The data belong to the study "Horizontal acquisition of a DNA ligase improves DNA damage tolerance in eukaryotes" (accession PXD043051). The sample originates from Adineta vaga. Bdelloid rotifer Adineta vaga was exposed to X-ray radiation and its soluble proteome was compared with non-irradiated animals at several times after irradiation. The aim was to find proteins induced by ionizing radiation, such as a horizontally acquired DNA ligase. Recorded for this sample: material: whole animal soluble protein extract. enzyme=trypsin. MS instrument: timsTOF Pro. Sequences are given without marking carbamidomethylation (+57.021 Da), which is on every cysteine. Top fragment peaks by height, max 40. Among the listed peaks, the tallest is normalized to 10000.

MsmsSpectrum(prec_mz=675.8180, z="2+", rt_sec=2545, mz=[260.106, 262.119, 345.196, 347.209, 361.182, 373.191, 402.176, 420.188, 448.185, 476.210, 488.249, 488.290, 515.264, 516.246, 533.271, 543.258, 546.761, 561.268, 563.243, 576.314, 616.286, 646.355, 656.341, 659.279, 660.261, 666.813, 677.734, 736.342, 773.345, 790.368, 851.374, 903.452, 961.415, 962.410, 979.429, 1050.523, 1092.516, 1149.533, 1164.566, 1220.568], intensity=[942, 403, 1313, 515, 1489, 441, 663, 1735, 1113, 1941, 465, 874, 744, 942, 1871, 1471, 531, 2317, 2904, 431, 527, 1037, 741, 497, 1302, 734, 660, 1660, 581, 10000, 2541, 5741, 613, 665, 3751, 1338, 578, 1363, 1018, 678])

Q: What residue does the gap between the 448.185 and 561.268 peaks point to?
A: gap=113.083; residue=leucine or isoleucine (L/I); residue mass=113.084

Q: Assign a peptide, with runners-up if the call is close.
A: GEGGFLINSN[Deamidated]GER - almost certain, 99%

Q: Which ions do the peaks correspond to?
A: 790.368: y7, 903.452: y8, 563.243: y5, 561.268: b6, 476.210: y4, 533.271: a6, 420.188: a5, 361.182: y3, 543.258: b6-18, 1050.523: y9, 660.261: y6-17, 448.185: b5, 1164.566: y11, 488.290: internal-FLIN, 656.341: b7-18, 666.813: parent-18^2, 773.345: y7-17, 659.279: y6-18, 262.119: internal-GGF

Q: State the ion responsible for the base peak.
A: That's y7 at m/z 790.368, in other words the last 7 residues (INSNGER), charge 1+.

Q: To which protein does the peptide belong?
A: Succinate dehydrogenase [ubiquinone] flavoprotein subunit, mitochondrial (EDS130_LOCUS12588, A0A814DMV3, Adineta ricciae), residues 312 to 324 (not unique: other genes encoding it, 8).

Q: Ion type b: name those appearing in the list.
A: b5 and b6.